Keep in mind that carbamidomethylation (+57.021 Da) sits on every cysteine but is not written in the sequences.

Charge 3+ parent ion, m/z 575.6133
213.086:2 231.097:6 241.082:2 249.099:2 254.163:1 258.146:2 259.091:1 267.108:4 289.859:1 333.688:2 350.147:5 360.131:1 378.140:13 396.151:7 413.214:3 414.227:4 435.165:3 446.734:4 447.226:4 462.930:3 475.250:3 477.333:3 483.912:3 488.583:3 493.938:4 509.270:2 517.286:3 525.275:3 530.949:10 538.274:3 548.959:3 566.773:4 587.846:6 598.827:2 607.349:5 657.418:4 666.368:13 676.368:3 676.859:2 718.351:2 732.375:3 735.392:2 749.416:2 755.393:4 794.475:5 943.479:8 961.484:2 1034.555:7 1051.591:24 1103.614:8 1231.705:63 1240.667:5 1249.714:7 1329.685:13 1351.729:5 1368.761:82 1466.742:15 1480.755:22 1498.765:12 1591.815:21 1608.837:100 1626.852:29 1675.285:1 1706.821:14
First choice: EEHGGLIRS(ph)PRHEK (99%)
Error: +1.5 ppm
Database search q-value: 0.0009
Protein: Splicing factor U2AF 65 kDa subunit (U2AF2, P26368)
Position in protein: 71-84
Taxon: Homo sapiens
Precursor neutral mass: 1723.818 Da
Stretches of unproven order: G4-R8, P10-R11, H12-K14
Labelled peaks:
413.214	y3
666.368	y5
333.688	y5^2
1329.685	y11
1466.742	y12
259.091	b2
396.151	b3
446.734	b8^2
258.146	y2-H2O
735.392	y6-H3PO4
587.846	y10-H3PO4^2
1231.705	y11-H3PO4
1368.761	y12-H3PO4
241.082	b2-H2O
378.140	b3-H2O
435.165	b4-H2O
718.351	b7-H2O
961.484	b9-H3PO4
231.097	a2
249.099	int(EH-H2O)
254.163	int(PR)
267.108	int(EH)

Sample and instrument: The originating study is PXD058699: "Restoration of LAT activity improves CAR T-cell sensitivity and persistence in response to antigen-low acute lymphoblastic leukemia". The sample derives from Homo sapiens. The peptides come from proteins digested with trypsin. Spectra were acquired on Q Exactive HF-X. Fragment m/z values are singly charged equivalents where a charge could be assigned, and as recorded otherwise.